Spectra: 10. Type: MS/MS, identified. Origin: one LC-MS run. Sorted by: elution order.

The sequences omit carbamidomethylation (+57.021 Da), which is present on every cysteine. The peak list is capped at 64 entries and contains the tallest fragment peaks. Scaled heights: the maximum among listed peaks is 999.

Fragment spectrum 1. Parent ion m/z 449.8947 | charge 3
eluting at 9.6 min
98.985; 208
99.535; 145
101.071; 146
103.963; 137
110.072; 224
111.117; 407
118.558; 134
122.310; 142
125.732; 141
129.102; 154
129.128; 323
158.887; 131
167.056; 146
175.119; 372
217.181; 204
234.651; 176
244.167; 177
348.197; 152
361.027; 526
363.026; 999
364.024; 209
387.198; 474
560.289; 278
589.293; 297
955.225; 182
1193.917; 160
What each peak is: 175.119 y1+ | 387.198 y3+ | 589.293 y5+ | 560.289 b5+ | 101.071 Imm-Q
Call: KLNGM[+15.9949]AQTTPDR
Assignment confidence: 90%
Could also be: none found
Neutral mass: 1346.662 Da
Stretches of unproven order: K1-M5, A6-Q7, P10-D11

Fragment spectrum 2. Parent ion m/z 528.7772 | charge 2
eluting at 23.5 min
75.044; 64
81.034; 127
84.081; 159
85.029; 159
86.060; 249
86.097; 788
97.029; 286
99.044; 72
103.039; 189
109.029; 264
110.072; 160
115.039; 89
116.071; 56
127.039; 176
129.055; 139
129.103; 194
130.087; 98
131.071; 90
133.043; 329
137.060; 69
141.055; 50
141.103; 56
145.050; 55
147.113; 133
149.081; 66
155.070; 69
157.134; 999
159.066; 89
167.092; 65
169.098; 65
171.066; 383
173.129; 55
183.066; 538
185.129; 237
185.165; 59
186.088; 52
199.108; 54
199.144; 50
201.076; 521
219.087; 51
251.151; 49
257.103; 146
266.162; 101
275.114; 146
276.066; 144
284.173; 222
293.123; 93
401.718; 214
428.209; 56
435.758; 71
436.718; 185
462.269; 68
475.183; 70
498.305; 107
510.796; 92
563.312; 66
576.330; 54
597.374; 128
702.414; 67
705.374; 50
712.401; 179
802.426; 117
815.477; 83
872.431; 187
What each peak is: 147.113 y1+ | 284.173 y2+ | 498.305 y4+ | 597.374 y5+ | 712.401 y6+ | 872.431 y7+ | 436.718 y7++ | 185.129 b2+ | 129.103 y1-H2O+ | 130.087 y1-NH3+ | 266.162 y2-H2O+ | 428.209 y7-NH3++ | 157.134 a2+ | 84.081 Imm-K-NH3 | 86.097 Imm-L/I | 110.072 Imm-H | 133.043 Imm-C(cam)
Call: ALCDVTLHK
Assignment confidence: 99%
Could also be: none found
Neutral mass: 1055.540 Da
Stretches of unproven order: A1-L2, T6-L7

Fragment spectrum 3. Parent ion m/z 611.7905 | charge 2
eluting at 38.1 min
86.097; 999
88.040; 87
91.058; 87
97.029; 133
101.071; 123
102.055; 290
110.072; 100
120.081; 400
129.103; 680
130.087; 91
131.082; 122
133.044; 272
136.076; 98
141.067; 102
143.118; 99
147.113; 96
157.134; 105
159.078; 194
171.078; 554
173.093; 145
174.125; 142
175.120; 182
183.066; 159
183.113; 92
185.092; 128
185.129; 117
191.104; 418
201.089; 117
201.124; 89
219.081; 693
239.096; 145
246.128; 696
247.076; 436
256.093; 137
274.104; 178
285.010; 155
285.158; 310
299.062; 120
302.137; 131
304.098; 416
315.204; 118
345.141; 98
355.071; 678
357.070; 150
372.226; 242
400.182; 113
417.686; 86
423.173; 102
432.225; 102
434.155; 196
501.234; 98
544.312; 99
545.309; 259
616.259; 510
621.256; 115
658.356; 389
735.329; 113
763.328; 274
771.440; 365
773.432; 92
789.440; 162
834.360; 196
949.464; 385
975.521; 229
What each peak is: 175.120 y1+ | 432.225 y3+ | 545.309 y4+ | 789.440 y6+ | 949.464 y7+ | 434.155 b3+ | 133.044 a1+ | 246.128 a2+ | 86.097 Imm-L/I | 101.071 Imm-Q | 102.055 Imm-E
Call: CLCMIIQER
Assignment confidence: 95%
Could also be: none found
Protein match: Non-specific lipid transfer protein GPI-anchored 13 (LTPG13, O64864)
Neutral mass: 1221.566 Da
Stretches of unproven order: C1-L2, M4-I5, Q7-E8

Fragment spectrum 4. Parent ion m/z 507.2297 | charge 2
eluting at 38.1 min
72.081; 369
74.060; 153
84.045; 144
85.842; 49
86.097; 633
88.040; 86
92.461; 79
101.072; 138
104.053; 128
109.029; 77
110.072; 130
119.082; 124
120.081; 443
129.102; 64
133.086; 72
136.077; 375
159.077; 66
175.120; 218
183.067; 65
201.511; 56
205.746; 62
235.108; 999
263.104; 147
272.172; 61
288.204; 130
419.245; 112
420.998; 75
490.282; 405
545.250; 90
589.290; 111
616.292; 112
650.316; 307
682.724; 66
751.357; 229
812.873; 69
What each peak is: 175.120 y1+ | 288.204 y2+ | 419.245 y3+ | 490.282 y4+ | 650.316 y5+ | 751.357 y6+ | 263.104 b2+ | 88.040 a1+ | 235.108 a2+ | 74.060 Imm-T | 86.097 Imm-L/I | 104.053 Imm-M | 120.081 Imm-F
Call: DFTCAMIR
Assignment confidence: 99%
Could also be: none found
Neutral mass: 1012.445 Da
Stretches of unproven order: D1-F2

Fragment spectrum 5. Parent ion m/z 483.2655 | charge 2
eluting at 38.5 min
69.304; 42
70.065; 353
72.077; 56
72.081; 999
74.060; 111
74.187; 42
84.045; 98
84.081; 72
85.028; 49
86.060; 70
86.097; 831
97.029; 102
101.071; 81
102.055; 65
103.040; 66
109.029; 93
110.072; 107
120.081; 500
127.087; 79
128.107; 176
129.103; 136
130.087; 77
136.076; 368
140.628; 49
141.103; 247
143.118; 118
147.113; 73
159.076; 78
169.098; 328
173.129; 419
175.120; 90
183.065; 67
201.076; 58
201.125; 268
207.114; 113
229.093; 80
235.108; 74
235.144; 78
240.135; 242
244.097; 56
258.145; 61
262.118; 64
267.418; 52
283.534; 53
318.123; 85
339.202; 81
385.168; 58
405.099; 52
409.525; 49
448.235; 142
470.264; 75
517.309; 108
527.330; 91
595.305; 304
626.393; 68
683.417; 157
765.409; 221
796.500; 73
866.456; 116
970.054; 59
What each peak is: 175.120 y1+ | 448.235 y3+ | 595.305 y4+ | 765.409 y6+ | 866.456 y7+ | 201.125 b2+ | 258.145 b3+ | 318.123 y2-NH3+ | 240.135 b3-H2O+ | 173.129 a2+ | 159.076 internal TG | 72.081 Imm-V | 74.060 Imm-T | 86.097 Imm-L/I | 120.081 Imm-F
Call: VTGLFLCR
Assignment confidence: 99%
Could also be: none found
Neutral mass: 964.516 Da
Stretches of unproven order: L6-C7

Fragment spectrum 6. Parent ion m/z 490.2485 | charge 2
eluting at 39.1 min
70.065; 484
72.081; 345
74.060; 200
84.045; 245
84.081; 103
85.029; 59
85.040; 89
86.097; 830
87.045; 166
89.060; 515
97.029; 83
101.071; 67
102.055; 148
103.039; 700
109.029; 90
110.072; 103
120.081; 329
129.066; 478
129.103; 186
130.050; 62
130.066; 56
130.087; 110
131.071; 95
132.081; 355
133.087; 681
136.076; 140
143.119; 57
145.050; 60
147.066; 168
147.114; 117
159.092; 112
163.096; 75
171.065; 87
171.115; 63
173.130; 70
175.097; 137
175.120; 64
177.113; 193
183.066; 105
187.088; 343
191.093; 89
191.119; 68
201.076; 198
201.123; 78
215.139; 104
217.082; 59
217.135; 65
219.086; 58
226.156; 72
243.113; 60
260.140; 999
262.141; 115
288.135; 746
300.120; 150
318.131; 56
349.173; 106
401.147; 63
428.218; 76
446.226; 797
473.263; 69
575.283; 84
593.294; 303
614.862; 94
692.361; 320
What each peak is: 147.114 y1+ | 262.141 y2+ | 349.173 y3+ | 446.226 y4+ | 593.294 y5+ | 692.361 y6+ | 288.135 b2+ | 129.103 y1-H2O+ | 130.087 y1-NH3+ | 428.218 y4-H2O+ | 575.283 y5-H2O+ | 74.060 a1+ | 260.140 a2+ | 300.120 internal PSD | 70.065 Imm-P | 72.081 Imm-V | 84.081 Imm-K-NH3 | 120.081 Imm-F | 159.092 Imm-W
Call: TWVFPSDK
Assignment confidence: 99%
Could also be: none found
Neutral mass: 978.482 Da
Stretches of unproven order: T1-W2

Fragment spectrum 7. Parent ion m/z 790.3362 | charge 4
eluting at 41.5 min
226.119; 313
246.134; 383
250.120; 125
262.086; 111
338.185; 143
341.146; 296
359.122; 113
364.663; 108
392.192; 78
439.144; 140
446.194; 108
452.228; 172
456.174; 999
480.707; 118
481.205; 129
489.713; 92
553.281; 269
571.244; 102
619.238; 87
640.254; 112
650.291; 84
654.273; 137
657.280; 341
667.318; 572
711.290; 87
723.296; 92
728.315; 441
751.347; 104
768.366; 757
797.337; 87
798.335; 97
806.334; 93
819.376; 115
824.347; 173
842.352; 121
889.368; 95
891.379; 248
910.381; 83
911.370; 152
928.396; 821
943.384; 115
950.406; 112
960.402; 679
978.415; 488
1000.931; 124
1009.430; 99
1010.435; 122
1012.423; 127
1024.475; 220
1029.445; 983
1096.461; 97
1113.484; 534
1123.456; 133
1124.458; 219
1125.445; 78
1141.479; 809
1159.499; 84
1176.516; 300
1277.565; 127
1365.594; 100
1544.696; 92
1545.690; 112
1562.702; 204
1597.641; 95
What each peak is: 338.185 y2+ | 452.228 y3+ | 553.281 y4+ | 667.318 y5+ | 768.366 y6+ | 928.396 y7+ | 1029.445 y8+ | 1176.516 y9+ | 1277.565 y10+ | 1562.702 y13+ | 1009.430 y17++ | 657.280 b5+ | 728.315 b6+ | 364.663 b6++ | 891.379 b7+ | 446.194 b7++ | 978.415 b8+ | 489.713 b8++ | 1141.479 b9+ | 571.244 b9++ | 650.291 y5-NH3+ | 751.347 y6-NH3+ | 910.381 y7-H2O+ | 911.370 y7-NH3+ | 1012.423 y8-NH3+ | 1159.499 y9-NH3+ | 1544.696 y13-H2O+ | 1000.931 y17-NH3++ | 640.254 b5-NH3+ | 711.290 b6-NH3+ | 960.402 b8-H2O+ | 480.707 b8-H2O++ | 1123.456 b9-H2O+ | 1124.458 b9-NH3+ | 889.368 b15-NH3++ | 1113.484 a9+ | 226.119 internal PQ | 262.086 internal TC | 341.146 internal PQD | 359.122 internal QDD | 456.174 internal PQDD | 654.273 internal PQDDPT | 481.205 b8-H2O++ isotope | 1545.690 y13-H2O+ isotope
Call: QRCPDAYSYPQDDPTSTFTCTNTNYR
Assignment confidence: 99%
Could also be: none found
Neutral mass: 3157.316 Da
Stretches of unproven order: Q1-D5, P10-D13, P14-S16, Y25-R26

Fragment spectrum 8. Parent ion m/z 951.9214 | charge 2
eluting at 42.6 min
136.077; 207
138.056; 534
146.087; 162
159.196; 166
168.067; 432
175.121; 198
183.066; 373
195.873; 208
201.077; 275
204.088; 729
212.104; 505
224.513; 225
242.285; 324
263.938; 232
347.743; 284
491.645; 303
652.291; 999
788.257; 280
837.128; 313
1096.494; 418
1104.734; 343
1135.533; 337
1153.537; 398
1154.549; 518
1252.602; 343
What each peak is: 175.121 y1+ | 652.291 y5+ | 1153.537 y10+ | 1252.602 y11+ | 212.104 b2+ | 1135.533 y10-H2O+ | 136.077 Imm-Y | 1154.549 y10+ isotope
Call: NPEYM[+15.9949]VGTTELPGYCR
Assignment confidence: 90%
Could also be: none found
Neutral mass: 1901.828 Da
Stretches of unproven order: N1-P2, E3-M5, G7-L11, P12-C15

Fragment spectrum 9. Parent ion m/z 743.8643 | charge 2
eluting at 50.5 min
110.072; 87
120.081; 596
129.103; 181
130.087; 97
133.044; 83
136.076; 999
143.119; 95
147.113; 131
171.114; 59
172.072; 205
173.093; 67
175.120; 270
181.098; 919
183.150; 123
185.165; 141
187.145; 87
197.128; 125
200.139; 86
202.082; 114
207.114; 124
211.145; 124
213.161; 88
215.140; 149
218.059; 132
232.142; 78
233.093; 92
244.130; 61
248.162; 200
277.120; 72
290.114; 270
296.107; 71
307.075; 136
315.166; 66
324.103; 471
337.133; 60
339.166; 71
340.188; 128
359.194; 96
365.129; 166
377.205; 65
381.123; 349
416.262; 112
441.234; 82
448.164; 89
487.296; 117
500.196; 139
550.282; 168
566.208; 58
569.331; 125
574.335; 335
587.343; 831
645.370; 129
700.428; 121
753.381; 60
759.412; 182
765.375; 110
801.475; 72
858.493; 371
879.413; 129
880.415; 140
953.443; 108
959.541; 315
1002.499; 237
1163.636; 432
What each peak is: 147.113 y1+ | 248.162 y2+ | 377.205 y3+ | 587.343 y5+ | 700.428 y6+ | 801.475 y7+ | 858.493 y8+ | 959.541 y9+ | 1163.636 y11+ | 324.103 b2+ | 381.123 b3+ | 129.103 y1-H2O+ | 130.087 y1-NH3+ | 359.194 y3-H2O+ | 569.331 y5-H2O+ | 296.107 a2+ | 183.150 internal LP-CO | 187.145 internal TL-CO | 197.128 internal TL-H2O | 211.145 internal LP | 215.140 internal TL | 218.059 internal CG | 340.188 internal PLE | 365.129 internal CGF | 441.234 internal PLET | 120.081 Imm-F | 133.044 Imm-C(cam) | 136.076 Imm-Y
Call: YCGFTGTLPLETK
Assignment confidence: 99%
Could also be: none found
Neutral mass: 1485.714 Da
Stretches of unproven order: Y1-C2, P9-L10

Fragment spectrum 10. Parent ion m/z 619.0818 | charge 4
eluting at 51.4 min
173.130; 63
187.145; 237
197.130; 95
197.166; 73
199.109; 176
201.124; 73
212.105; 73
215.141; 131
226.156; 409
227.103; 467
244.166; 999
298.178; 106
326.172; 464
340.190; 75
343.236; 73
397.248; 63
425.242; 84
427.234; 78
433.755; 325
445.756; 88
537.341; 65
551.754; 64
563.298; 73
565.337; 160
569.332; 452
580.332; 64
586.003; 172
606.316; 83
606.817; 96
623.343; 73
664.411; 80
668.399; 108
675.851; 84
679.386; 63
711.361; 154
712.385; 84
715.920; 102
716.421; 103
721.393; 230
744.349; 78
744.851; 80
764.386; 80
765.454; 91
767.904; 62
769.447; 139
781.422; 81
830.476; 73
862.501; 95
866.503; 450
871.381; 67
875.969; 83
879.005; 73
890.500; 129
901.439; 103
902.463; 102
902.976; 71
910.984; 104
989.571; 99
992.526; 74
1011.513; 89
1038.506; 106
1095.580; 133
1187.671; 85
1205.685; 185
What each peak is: 244.166 y2+ | 343.236 y3+ | 781.422 y7+ | 1095.580 y10+ | 427.234 b12+++ | 910.984 b18++ | 992.526 b19++ | 226.156 y2-H2O+ | 764.386 y7-NH3+ | 679.386 b6-NH3+ | 563.298 b11-NH3++ | 902.463 b18-NH3++
Call: KIIGFHGFAGNHVNSIGAYFVPK
Assignment confidence: 90%
Could also be: none found
Protein match: Jacalin-related lectin 34 (JAL34, O04310)
Neutral mass: 2472.298 Da
Stretches of unproven order: K1-H12, N14-I16, G17-A18, P22-K23
Likely co-fragmented peptide: VPEVPKPELPTVPEVPK, charge 3, m/z 619.03; its peaks: 197.130 b2+ | 326.172 b3+ | 425.242 b4+ | 569.332 y5+ | 668.399 y6+ | 769.447 y7+ | 866.503 y8+ | 989.571 b9+ | 1187.671 b11+ | 1205.685 y11+

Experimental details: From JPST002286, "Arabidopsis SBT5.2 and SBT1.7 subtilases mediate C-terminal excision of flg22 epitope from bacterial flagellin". Apoplastic fluid or o-chlorophenol-extracted culture medium proteins (or gel pieces) reduced with TCEP, alkylated, Lys-C/trypsin digested, C18 desalted; flagellin digests extracted without trypsin. Nano-LC C18, Q Exactive DDA, HCD top10. Conditions of this sample: organism: Arabidopsis thaliana; strain: Columbia; material: submerged culture medium; genotype: wild type; medium: B5 liquid medium with 1% sucrose; extract: Lys-C/trypsin digest. Proteolysis was carried out with trypsin. Note that the data were acquired on Q Exactive with HCD fragmentation.